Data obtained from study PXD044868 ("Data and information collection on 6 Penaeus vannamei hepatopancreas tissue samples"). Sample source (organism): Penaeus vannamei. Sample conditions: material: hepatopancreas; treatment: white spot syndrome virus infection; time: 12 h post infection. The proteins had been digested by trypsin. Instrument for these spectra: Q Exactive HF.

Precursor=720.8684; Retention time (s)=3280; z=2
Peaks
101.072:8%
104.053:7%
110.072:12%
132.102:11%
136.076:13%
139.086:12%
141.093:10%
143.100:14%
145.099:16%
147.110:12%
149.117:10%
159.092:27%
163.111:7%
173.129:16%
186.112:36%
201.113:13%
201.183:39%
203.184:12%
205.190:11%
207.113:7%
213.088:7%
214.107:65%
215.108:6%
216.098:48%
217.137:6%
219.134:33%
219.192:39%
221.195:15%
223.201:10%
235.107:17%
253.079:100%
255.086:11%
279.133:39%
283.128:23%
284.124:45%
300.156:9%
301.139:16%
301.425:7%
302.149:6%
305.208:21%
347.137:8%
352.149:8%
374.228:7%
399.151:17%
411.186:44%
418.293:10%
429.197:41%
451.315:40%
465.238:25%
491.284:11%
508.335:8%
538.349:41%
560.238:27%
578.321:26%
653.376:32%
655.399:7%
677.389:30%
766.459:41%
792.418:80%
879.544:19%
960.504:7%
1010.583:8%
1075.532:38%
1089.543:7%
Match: (+304.21)-C(+57.02)LVDPADFSI (0.99)
Calculated monoisotopic mass: 1439.7273 Da | Intensity explained: 19% | Source protein: Xanthine dehydrogenase (C7M84_013571, A0A3R7NW33) | Termini: one end was not made by the enzyme
Matched peaks: 132.102 y1, 219.134 y2, 465.238 b1, 578.321 b2, 677.389 b3, 792.418 b4, 960.504 b6, 1075.532 b7, 305.208 cleaved tag